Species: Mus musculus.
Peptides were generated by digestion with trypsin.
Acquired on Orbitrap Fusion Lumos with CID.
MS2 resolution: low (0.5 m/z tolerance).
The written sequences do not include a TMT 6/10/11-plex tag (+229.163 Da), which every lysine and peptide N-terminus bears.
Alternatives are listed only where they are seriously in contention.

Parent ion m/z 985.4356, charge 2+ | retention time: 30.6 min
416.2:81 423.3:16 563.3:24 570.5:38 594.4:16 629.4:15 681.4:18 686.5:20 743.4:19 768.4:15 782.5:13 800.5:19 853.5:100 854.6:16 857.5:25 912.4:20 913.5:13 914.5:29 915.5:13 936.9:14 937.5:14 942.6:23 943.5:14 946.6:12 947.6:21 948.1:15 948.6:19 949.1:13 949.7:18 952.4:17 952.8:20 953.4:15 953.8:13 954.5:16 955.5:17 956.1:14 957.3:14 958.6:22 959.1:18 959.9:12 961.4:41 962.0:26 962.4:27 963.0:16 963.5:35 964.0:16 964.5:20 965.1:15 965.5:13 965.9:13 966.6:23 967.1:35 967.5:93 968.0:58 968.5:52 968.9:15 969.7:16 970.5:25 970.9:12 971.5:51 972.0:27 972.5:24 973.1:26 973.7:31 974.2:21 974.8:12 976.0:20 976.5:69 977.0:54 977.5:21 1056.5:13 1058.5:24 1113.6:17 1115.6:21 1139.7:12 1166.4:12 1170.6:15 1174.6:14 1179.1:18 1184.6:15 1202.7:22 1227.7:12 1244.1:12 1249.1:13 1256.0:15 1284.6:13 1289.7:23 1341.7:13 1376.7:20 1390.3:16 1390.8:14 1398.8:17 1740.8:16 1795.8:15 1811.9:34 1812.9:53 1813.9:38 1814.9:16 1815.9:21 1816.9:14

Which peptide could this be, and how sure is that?
1) GGGGGGGGGGGGGSGSSSGSSTSR	0.99

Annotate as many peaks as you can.
976.5 precursor-H2O++, 971.5 b13, 914.5 b12, 857.5 b11, 1058.5 b14, 1289.7 b17, 1202.7 b16, 1115.6 b15, 912.4 y10, 1376.7 b18, 686.5 b8, 800.5 b10, 743.4 b9, 681.4 y7, 1398.8 y18, 1113.6 y13, 594.4 y6, 1795.8 b23, 629.4 b7, 1170.6 y14, 1184.6 b16-H2O, 768.4 y8, 1341.7 y17, 1284.6 y16, 913.5 y10 isotope, 1056.5 y12, 915.5 b12 isotope, 782.5 b10-H2O, 1227.7 y15